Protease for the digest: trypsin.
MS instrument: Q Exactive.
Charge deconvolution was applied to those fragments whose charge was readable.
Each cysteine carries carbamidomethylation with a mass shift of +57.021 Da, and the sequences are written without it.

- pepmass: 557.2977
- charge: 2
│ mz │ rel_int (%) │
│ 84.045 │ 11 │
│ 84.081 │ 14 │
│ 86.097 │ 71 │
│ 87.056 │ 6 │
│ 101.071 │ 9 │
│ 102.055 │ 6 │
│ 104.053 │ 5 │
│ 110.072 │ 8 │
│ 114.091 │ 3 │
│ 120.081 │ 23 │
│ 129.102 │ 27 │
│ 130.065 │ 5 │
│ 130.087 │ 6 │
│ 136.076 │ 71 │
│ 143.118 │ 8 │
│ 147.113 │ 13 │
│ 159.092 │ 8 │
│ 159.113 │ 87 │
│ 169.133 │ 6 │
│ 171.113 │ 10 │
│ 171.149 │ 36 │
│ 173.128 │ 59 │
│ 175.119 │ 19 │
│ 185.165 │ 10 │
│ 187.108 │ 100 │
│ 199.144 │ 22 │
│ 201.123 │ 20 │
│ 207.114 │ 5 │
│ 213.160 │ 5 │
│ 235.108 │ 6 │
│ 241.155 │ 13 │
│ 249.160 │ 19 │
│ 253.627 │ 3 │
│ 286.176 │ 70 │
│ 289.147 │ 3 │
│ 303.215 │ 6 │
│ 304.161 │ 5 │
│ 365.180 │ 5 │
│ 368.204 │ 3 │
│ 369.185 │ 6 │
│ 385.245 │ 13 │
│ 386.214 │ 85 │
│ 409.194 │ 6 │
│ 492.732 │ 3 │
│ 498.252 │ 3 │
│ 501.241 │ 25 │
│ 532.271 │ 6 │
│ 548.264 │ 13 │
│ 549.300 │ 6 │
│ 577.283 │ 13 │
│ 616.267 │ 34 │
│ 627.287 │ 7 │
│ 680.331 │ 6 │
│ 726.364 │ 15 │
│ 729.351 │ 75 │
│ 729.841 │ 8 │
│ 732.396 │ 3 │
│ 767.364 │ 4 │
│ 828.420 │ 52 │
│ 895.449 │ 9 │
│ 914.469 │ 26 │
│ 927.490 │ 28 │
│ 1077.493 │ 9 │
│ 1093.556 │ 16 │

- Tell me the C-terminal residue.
  Arginine (R).

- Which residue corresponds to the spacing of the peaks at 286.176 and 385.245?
  A residue mass of 99.068, that of valine (V), matches the observed gap of 99.069.

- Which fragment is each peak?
  y(1) at 175.119, y(3) at 386.214, y(4) at 501.241, y(5) at 616.267, y(6) at 729.351, y(6)++ at 365.180, y(7) at 828.420, y(8) at 927.490, b(2) at 187.108, b(3) at 286.176, b(4) at 385.245, y(3)-H2O at 368.204, y(3)-NH3 at 369.185, a(2) at 159.113, internal VV-CO at 171.149, internal VL-CO at 185.165, internal VV at 199.144, internal VL at 213.160, immonium L/I at 86.097, immonium N at 87.056

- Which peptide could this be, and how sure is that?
  #1 SVVVLDDPNR	secure

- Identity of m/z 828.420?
  m/z 828.420 is assigned as y(7), that is, the last 7 residues (VLDDPNR), charge 1+.

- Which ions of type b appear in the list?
  b2, b3 and b4.

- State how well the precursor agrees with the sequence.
  Theory gives m/z 557.2986; the error is then -1.6 ppm.